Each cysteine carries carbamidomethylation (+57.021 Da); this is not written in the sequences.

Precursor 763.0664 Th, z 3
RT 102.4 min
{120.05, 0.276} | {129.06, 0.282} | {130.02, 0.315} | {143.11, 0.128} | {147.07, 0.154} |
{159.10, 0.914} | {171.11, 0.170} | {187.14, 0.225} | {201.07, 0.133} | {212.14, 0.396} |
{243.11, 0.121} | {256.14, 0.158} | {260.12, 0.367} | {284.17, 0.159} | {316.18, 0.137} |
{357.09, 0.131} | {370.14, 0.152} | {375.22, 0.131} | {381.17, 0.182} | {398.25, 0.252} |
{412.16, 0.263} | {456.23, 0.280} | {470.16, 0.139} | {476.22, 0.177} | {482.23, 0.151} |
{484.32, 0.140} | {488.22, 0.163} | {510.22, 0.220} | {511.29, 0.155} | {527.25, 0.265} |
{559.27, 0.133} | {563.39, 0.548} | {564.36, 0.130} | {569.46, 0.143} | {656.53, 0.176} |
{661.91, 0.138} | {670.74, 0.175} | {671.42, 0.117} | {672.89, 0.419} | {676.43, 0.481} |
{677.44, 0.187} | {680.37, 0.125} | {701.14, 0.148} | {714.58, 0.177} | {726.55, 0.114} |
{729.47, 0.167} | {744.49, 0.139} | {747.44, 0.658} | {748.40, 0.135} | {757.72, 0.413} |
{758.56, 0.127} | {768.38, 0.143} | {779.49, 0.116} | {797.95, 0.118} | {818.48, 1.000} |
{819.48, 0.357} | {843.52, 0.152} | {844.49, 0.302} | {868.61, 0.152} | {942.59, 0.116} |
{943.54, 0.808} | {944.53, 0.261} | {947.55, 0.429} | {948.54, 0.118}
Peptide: DATSLKLDVPNWEAALSTDLK (high, 99%)
Formula: C101H163N25O35
Calculated monoisotopic mass: 2286.1743 Da
Error: +1.3 ppm
Explained intensity: 53%
Backbone bonds with an ion: 12 of 20
Protein match: Glutamyl-tRNA(Gln) amidotransferase subunit A (gatA, A0ABU5LRS6)
Residues whose order the peaks leave open: D1-A2, T3-L5, K6-L7, P10-W12, T18-L20
Identified fragments: [(147.07, "y1"), (159.10, "immonium W"), (187.14, "b2"), (260.12, "a3 or y2"), (375.22, "y3 or b4"), (476.22, "y4"), (488.22, "b5"), (563.39, "y5"), (564.36, "y5 isotope"), (672.89, "y12²⁺"), (676.43, "y6"), (677.44, "y6 isotope"), (726.55, "b13-H2O²⁺"), (729.47, "b7"), (747.44, "y7"), (748.40, "y7 isotope"), (818.48, "y8"), (819.48, "y8 isotope"), (844.49, "b8"), (943.54, "b9"), (944.53, "b9 isotope"), (947.55, "y9"), (948.54, "y9 isotope")]

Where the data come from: Organisms in this study: Rhizobium sp. Leaf68 and Sphingomonas sp. Leaf257. Proteolysis: trypsin. MS instrument: Orbitrap Fusion | fragmentation: HCD. Fragment m/z values are accurate only to about 0.5.